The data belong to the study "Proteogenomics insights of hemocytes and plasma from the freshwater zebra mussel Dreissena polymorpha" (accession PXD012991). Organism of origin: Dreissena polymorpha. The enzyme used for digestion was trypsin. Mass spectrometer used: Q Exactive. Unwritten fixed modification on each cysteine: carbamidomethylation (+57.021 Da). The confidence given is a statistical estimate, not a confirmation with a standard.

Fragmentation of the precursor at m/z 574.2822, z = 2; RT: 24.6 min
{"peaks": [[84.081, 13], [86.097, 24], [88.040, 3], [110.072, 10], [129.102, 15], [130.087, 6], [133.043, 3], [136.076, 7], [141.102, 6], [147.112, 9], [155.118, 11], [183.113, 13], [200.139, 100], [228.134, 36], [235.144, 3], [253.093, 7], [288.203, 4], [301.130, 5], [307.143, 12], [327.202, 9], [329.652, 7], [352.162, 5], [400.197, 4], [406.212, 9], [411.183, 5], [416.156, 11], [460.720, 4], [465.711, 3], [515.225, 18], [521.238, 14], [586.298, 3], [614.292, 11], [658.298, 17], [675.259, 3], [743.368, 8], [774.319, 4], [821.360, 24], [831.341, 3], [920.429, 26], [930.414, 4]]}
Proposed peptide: NIVYHDVCK
Estimated confidence: 99%
Error: +0.6 ppm | Matched intensity: 84% | Cleavages seen: 7 of 8 | Taxon: Dreissena polymorpha | Observed mass: 1146.550 Da | Order not fixed by the main ion series: N1-I2
Identified fragments: immonium K-NH3 84.08 | immonium L/I 86.10 | immonium D 88.04 | immonium H 110.07 | y1-H2O 129.10 | y1-NH3 130.09 | immonium C(cam) 133.04 | immonium Y 136.08 | y1 147.11 | a2 200.14 | b2 228.13 | HD internal 253.09 | YH internal 301.13 | y2 307.14 | b3 327.20 | y5^2+ 329.65 | HDV internal 352.16 | VYH internal 400.20 | y3 406.21 | y6^2+ 411.18 | YHD internal 416.16 | y7^2+ 460.72 | VYHD internal 515.23 | y4 521.24 | y5 658.30 | y6 821.36 | y7 920.43